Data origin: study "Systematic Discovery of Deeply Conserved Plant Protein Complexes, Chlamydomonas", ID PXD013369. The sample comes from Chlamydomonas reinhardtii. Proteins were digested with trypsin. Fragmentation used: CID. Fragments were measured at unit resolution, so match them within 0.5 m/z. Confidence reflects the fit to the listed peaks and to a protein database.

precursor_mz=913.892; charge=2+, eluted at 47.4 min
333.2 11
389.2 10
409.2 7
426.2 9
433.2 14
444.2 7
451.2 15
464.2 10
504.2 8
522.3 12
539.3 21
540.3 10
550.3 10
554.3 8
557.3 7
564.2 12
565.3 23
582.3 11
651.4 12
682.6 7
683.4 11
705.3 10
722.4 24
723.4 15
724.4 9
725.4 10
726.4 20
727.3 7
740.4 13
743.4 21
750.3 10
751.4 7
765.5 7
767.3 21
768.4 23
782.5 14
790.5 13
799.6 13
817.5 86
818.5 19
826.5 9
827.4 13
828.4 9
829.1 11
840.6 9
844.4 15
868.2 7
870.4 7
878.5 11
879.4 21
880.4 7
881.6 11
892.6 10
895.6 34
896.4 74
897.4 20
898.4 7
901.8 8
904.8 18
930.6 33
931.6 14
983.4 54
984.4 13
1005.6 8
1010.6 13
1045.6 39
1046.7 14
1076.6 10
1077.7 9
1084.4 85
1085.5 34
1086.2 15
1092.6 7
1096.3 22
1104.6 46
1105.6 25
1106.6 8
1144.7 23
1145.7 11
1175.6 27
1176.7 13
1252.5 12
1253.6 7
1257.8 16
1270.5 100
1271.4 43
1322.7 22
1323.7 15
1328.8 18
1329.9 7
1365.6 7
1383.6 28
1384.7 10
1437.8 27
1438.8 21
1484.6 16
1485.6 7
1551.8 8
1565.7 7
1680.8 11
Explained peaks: 767.3 y6, 896.4 y7, 983.4 y8, 1084.4 y9, 1270.5 y10, 1383.6 y11, 1484.6 y12, 799.6 y13++, 444.2 b4, 557.3 b5, 743.4 b6, 844.4 b7, 1565.7 b13, 1680.8 b14, 750.3 y6-NH3, 1252.5 y10-H2O, 1365.6 y11-H2O, 426.2 b4-H2O, 539.3 b5-H2O, 725.4 b6-H2O, 726.4 b6-NH3, 826.5 b7-H2O, 827.4 b7-NH3, 904.8 precursor-H2O++, 727.3 b6-NH3 iso1, 828.4 b7-NH3 iso1, 897.4 y7 iso1, 984.4 y8 iso1, 1085.5 y9 iso1, 1271.4 y10 iso1, 1384.7 y11 iso1, 1485.6 y12 iso1
Best hit: DNLTLWTSEM[Oxidation]QDDDK
Confidence: confident
Elemental formula: C75H115N19O32S | Calculated monoisotopic mass: 1825.7676 Da | Matched intensity: 41% | Backbone bonds with an ion: 10 of 14 | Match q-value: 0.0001 | Taxon: Chlamydomonas reinhardtii | Order not shown by the fragments: D1-N2, M10-D13